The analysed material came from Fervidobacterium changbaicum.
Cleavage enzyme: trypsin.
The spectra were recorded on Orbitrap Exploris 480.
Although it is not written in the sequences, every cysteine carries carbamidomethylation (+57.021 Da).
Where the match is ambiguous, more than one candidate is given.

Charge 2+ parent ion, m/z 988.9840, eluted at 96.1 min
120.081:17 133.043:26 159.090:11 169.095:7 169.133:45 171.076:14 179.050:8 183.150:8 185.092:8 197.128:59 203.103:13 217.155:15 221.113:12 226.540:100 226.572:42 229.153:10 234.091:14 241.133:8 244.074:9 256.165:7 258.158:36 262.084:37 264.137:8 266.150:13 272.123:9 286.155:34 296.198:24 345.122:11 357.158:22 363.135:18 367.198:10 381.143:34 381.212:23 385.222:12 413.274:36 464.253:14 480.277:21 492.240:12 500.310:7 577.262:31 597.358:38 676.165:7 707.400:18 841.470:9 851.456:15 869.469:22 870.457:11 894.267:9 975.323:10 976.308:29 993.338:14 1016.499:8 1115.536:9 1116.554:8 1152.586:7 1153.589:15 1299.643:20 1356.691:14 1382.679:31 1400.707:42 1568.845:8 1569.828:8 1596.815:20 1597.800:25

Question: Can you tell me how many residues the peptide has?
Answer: Its length is 17 residues.

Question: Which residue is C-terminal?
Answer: Threonine (T).

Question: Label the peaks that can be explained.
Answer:
m/z 120.08: imm F
m/z 133.04: imm C(cam)
m/z 159.09: imm W
m/z 203.10: y2-H2O
m/z 221.11: y2
m/z 258.16: a2
m/z 286.16: b2
m/z 357.16: int(PVC)
m/z 363.14: y3-H2O
m/z 381.14: y3
m/z 385.22: b3
m/z 577.26: y5
m/z 841.47: a7
m/z 851.46: b7-H2O
m/z 869.47: b7
m/z 1152.59: b10
m/z 1299.64: b11
m/z 1382.68: b12-H2O
m/z 1400.71: b12
m/z 1596.82: b14

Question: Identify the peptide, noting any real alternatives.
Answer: WVVLFSHPADFTPVCTT (firm)

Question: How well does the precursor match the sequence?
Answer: Calculated m/z: 988.9824; error: +1.6 ppm.

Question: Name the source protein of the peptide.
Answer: Peroxiredoxin (CBS1_06530, A0AAE5XBZ0), residues 32 to 48.

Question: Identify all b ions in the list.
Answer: b2, b3, b7, b10, b11, b12 and b14.

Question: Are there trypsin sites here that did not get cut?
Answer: No.